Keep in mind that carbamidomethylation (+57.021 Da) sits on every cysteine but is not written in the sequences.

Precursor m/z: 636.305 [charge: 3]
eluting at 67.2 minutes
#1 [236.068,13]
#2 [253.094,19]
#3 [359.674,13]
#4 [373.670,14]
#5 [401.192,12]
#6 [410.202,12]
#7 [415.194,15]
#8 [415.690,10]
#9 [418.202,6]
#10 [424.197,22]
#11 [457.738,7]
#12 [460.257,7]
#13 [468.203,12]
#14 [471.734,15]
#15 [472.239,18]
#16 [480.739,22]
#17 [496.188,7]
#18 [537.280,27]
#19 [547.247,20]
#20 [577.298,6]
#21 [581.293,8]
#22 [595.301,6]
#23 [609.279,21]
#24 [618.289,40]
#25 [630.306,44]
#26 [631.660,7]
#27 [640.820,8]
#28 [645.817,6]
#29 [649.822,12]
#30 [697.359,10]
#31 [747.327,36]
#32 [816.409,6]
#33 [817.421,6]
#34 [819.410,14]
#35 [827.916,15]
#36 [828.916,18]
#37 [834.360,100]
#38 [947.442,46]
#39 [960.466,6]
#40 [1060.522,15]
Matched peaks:
| m/z | ion |
|---|---|
| 418.20 | y(3) |
| 547.25 | y(4) |
| 618.29 | y(5) |
| 747.33 | y(6) |
| 834.36 | y(7) |
| 947.44 | y(8) |
| 1060.52 | y(9) |
| 581.29 | y(10)(2+) |
| 649.82 | y(11)(2+) |
| 827.92 | y(14)(2+) |
| 253.09 | b(2) |
| 496.19 | b(4) |
| 609.28 | b(5) |
| 373.67 | b(6)(2+) |
| 424.20 | b(7)(2+) |
| 960.47 | b(8) |
| 480.74 | b(8)(2+) |
| 537.28 | b(9)(2+) |
| 640.82 | y(11)-H2O(2+) |
| 697.36 | y(12)-H2O(2+) |
| 819.41 | y(14)-NH3(2+) |
| 415.19 | b(7)-H2O(2+) |
| 471.73 | b(8)-H2O(2+) |
| 468.20 | a(4) |
| 630.31 | parent-H2O(3+) |
Plausible peptides:
- DHGWIHTLLSEAENER: 0.99
Mods: none
Elemental formula: C82H123N25O28
Calculated mass: 1905.8969 Da
Cleavages seen: 11 of 15
Measured neutral mass: 1905.893 Da
Stretches of unproven order: D1-H2, G3-W4, N14-R16

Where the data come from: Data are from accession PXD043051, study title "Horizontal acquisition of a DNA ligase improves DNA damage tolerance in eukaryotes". The sample material stems from Adineta vaga. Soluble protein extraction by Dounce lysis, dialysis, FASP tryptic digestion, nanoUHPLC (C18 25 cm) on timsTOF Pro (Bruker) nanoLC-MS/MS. Sample details: material: whole animal soluble protein extract. enzyme=trypsin. Acquisition instrument: timsTOF Pro.